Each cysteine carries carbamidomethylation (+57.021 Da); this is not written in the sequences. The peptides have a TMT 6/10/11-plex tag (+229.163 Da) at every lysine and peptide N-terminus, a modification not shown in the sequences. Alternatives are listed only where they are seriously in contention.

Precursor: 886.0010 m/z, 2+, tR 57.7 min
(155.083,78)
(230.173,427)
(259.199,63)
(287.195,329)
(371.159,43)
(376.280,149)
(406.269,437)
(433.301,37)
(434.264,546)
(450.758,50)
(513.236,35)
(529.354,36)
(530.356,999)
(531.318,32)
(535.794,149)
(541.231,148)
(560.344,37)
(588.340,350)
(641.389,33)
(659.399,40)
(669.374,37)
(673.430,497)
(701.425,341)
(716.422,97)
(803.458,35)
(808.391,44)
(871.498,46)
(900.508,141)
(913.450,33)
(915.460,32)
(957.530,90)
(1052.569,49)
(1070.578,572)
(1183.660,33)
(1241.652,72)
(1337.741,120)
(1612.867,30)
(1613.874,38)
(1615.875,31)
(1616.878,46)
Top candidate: GFPGLP[+15.9949]GPSGEPGK
Est. probability: 0.90
Also possible: none close
Modifications: oxidation on P6
Molecular formula: C75[13C]8H129N17[15N]2O23
Explained intensity: 95%
Bond coverage: 13 of 13
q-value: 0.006
Measured neutral mass: 1769.987 Da
Residues the ladder does not order: none
What each peak is:
| m/z | ion |
|---|---|
| 155.083 | internal-PG |
| 230.173 | whole tag |
| 259.199 | a1 |
| 287.195 | b1 |
| 371.159 | internal-PSGE |
| 376.280 | y1 |
| 406.269 | a2 |
| 433.301 | y2 |
| 434.264 | b2 |
| 450.758 | y7^2+ |
| 530.356 | y3 |
| 531.318 | b3 |
| 535.794 | y9^2+ |
| 541.231 | internal-P[+15.9949]GPSGE |
| 560.344 | a4 |
| 588.340 | b4 |
| 641.389 | y4-18 |
| 659.399 | y4 |
| 669.374 | y12^2+ |
| 673.430 | a5 |
| 701.425 | b5 |
| 716.422 | y5 |
| 803.458 | y6 |
| 871.498 | b7 |
| 900.508 | y7 |
| 957.530 | y8 |
| 1052.569 | y9-18 |
| 1070.578 | y9 |
| 1183.660 | y10 |
| 1241.652 | b11 |
| 1337.741 | y12 |

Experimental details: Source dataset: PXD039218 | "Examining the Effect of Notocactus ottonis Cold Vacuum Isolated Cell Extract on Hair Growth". Proteolysis: trypsin. Instrument = Q Exactive; fragmentation = HCD.